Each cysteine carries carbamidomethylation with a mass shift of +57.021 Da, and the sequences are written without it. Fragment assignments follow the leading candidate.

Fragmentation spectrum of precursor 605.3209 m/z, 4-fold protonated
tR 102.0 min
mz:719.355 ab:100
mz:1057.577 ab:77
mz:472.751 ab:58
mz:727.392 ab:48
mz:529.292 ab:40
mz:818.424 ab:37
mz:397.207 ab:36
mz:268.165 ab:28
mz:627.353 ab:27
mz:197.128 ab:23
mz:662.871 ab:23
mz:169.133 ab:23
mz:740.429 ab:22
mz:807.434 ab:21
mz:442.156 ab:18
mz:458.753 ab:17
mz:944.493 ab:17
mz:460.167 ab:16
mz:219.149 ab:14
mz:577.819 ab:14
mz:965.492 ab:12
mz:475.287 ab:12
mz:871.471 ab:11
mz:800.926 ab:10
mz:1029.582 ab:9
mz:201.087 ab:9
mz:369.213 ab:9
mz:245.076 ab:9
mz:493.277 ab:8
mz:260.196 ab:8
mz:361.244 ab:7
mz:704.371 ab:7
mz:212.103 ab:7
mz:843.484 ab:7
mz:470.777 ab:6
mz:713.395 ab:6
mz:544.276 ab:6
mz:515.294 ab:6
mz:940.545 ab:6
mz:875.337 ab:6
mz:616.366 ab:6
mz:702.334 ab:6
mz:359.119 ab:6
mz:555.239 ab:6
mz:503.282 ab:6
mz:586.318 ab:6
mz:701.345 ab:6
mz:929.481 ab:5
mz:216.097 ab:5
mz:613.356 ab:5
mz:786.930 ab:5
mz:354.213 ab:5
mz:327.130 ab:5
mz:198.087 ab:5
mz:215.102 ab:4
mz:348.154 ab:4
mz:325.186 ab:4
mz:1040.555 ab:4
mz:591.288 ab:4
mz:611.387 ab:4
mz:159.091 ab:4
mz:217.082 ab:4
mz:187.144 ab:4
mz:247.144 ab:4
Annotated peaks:
internal PV-CO 169.133
internal PV 197.128
internal NT-H2O 198.087
internal AE 201.087
internal VD 215.102
internal NT 216.097
internal DE-CO 217.082
internal FV-CO 219.149
internal DE 245.076
internal FV 247.144
y2 260.196
internal PVA 268.165
internal AEF 348.154
b4 354.213
internal DEN 359.119
y3 361.244
internal PVAE 397.207
internal DENT 460.167
b9²⁺ 472.751
y4 475.287
b10²⁺ 529.292
internal PVAEF 544.276
b11²⁺ 577.819
y5-H2O 586.318
internal PENLH 591.288
b12²⁺ 627.353
b13²⁺ 662.871
y6-H2O 701.345
y6-NH3 702.334
internal PENLHI 704.371
y6 719.355
b14²⁺ 727.392
b15²⁺ 800.926
b8 807.434
y7 818.424
b9 944.493
y8 965.492
a10 1029.582
b10-NH3 1040.555
b10 1057.577
Likeliest peptide: KGPAPENLHIPVAEFVDENTIK
Probability: 0.99
PTMs: none | Mass error: -1.9 ppm | Explained intensity: 80% | Taxon: Ruegeria pomeroyi | Stretches of unproven order: K1-A4, P5-L8, D17-E18, I21-K22
Probable co-eluting peptide: IREVLEMPNLIEVQK, charge 3, m/z 604.34; its peaks: y4 503.282, b5 611.387, y5 616.366, b6 740.429, b7 871.471, y8 940.545

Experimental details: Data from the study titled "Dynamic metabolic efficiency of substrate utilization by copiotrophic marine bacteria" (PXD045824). Species in the dataset: Alteromonas macleodii and Ruegeria pomeroyi DSS-3. Conditions of this sample: strain: DSS-3; material: cells; medium: glucose + acetate. The digest was prepared with trypsin. Mass spectrometer used: Orbitrap Fusion.